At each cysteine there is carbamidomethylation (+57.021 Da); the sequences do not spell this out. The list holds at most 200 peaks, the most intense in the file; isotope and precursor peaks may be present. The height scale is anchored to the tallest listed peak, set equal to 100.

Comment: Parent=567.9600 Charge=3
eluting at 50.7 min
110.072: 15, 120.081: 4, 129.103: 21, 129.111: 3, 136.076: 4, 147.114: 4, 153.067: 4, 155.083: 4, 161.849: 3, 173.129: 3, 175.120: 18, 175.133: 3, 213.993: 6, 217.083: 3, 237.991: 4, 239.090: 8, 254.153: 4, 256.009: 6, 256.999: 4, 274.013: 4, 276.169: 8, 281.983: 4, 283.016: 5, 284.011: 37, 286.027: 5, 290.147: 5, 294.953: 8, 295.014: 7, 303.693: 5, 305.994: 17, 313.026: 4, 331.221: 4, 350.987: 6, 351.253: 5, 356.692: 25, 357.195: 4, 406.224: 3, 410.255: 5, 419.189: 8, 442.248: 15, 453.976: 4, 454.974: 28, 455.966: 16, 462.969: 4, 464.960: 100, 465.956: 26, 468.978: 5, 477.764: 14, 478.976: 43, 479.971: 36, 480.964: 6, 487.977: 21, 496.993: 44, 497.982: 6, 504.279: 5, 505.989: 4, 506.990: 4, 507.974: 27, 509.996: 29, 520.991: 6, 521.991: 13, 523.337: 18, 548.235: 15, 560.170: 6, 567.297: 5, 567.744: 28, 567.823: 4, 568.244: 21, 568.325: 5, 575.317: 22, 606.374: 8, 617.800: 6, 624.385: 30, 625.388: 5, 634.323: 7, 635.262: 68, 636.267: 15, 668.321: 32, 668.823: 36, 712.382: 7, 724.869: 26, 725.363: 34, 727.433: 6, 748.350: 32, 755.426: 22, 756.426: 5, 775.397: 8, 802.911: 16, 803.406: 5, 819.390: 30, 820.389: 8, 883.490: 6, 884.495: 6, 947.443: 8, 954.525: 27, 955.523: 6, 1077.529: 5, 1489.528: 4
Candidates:
1) RPGVITMQALSEEDR | very high
PTMs: none; Error: +3.9 ppm; Species: Homo sapiens
Assignments:
129.111  a1
175.120  y1
254.153  internal-PGV
290.147  y2
303.693  b6-18^2
410.255  b4
419.189  y3
442.248  b8^2
477.764  b9^2
523.337  b5
548.235  y4
606.374  b6-18
624.385  b6
625.388  b6 13C
635.262  y5
636.267  y5 13C
724.869  y13^2
727.433  a7
748.350  y6
755.426  b7
756.426  b7 13C
819.390  y7
820.389  y7 13C
883.490  b8
884.495  b8 13C
947.443  y8
954.525  b9
955.523  b9 13C

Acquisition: The specimen is from Homo sapiens. Fragmentation mode: HCD.